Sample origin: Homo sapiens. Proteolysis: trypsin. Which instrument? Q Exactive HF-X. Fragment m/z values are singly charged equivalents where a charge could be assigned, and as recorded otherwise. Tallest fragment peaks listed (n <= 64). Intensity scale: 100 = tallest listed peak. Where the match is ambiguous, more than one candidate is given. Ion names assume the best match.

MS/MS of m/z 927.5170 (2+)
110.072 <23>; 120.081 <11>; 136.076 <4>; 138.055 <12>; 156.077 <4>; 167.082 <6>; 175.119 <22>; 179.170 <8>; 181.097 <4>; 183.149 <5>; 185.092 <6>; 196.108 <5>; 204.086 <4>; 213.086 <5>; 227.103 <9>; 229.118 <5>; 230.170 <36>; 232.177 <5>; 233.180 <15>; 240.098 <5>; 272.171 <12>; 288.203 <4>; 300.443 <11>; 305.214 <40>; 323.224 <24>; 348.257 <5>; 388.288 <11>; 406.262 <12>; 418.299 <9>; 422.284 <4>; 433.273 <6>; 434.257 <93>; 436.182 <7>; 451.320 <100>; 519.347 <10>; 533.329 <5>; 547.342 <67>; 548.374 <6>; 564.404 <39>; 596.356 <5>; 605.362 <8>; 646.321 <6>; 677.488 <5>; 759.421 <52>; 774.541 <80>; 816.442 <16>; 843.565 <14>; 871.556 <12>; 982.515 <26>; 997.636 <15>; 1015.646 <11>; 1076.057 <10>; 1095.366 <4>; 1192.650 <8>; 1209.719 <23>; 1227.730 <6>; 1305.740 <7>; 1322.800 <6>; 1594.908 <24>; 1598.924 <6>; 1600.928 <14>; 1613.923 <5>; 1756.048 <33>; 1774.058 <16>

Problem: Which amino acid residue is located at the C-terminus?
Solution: Lysine (K).

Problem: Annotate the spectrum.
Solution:
| m/z | ion |
|---|---|
| 451.320 | y1 +K[+304.2071] |
| 564.404 | y2 +L |
| 677.488 | y3 +L |
| 774.541 | y4 +P |
| 434.257 | b1 +[+304.2071]-E |
| 547.342 | b2 +L |
| 759.421 | b4 +PD |
| 816.442 | b5 +G |
| 843.565 | y5-H3PO4 |
| 422.284 | y5-H3PO4^2+ |
| 997.636 | y7-H3PO4 |
| 1209.719 | y9-H3PO4 |
| 605.362 | y9-H3PO4^2+ |
| 1322.800 | y10-H3PO4 |
| 982.515 | b7-H3PO4 |
| 1192.650 | b9-H3PO4 |
| 1305.740 | b10-H3PO4 |
| 406.262 | a1 |
| 519.347 | a2 |
| 185.092 | int. PD-CO |
| 213.086 | int. PD |
| 305.214 | intact tag |

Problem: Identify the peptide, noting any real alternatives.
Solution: [+304.2071]-ELPDGPS[+79.9663]PLLK[+304.2071], probability 99%